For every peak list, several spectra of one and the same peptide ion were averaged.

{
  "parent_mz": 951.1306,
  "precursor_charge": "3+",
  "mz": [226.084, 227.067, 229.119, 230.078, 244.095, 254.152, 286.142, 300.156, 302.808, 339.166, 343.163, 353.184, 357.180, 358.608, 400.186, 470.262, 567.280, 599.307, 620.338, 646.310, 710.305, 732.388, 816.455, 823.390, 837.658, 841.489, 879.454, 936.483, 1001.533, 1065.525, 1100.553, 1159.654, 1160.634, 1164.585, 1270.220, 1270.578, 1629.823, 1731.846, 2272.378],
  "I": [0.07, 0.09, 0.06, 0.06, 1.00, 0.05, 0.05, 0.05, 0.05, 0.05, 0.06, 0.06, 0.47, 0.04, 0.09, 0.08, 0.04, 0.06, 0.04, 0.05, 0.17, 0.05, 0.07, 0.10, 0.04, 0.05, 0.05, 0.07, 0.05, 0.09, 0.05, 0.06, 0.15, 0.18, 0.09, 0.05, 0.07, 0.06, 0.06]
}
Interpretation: DQIIEAVAAMS(+114.04)VMDVVELISAM(+15.99)EEK
Match confidence: 90%
PTMs: a diglycine remnant of ubiquitin on S11 and oxidation on M22
Formula: C120H203N29O44S3
Matched intensity: 65%
Cleavages seen: 9 of 24
Taxon: Escherichia coli
Residues whose order the peaks leave open: D1-Q2, A6-V15, S20-K25
Ion assignments: b2-H2O = 226.084; b2-NH3 = 227.067; VE internal = 229.119; b2 = 244.095; EAV internal = 300.156; b3-H2O = 339.166; b3 = 357.180; b4 = 470.262; b5 = 599.307; y6-CH4SO = 646.310; y6 = 710.305; y7 = 823.390; y8 = 936.483; y9-CH4SO = 1001.533; y9 = 1065.525; y10 = 1164.585

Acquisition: Species of origin: Escherichia coli. Fragmentation | HCD.